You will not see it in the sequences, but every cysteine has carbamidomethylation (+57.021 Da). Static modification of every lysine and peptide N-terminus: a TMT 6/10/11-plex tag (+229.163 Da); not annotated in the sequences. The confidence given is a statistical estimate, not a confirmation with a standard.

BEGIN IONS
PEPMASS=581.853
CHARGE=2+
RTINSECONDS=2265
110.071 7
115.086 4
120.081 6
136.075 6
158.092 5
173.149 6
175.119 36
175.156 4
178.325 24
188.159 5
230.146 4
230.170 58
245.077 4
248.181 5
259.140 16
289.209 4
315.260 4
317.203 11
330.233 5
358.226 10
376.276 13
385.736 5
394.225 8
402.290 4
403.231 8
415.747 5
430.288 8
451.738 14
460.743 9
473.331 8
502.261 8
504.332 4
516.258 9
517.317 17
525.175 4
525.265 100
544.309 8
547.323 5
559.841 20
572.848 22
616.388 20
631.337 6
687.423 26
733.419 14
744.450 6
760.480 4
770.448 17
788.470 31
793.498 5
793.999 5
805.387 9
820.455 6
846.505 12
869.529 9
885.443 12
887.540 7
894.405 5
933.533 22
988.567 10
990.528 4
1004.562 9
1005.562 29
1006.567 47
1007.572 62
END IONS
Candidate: SLSVATVTR
Reliability: 99%
Alternatives: none found
Calculated monoisotopic mass: 1161.6920 Da; Intensity explained: 35%; Cleavages seen: 8 of 8; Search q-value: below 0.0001; From protein: Phosphatidylinositol 4-phosphate 3-kinase C2 domain-containing subunit alpha (PIK3C2A, O00443); Protein positions: 327-335; Species: Homo sapiens; Residues whose order the peaks leave open: none
Peaks accounted for:
  230.170 intact tag
  175.119 y1+
  788.470 b6+
  687.423 b5+
  572.848 precursor-H2O++
  616.388 b4+
  517.317 b3+
  259.140 y2-NH3+
  733.419 y7+
  846.505 y8+
  317.203 b1+
  869.529 b7-H2O+
  430.288 b2+
  887.540 b7+
  158.092 y1-NH3+
  547.323 y5+
  289.209 a1+
  402.290 a2+
  760.480 a6+

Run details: The biological material was derived from Homo sapiens. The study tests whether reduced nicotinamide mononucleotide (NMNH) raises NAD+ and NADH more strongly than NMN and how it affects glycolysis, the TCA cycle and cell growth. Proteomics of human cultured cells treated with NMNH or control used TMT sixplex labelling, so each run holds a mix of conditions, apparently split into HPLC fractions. Recorded for this sample: material: cultured cells. The protease used was trypsin. Fragmentation by HCD; spectra measured on Orbitrap Fusion Lumos.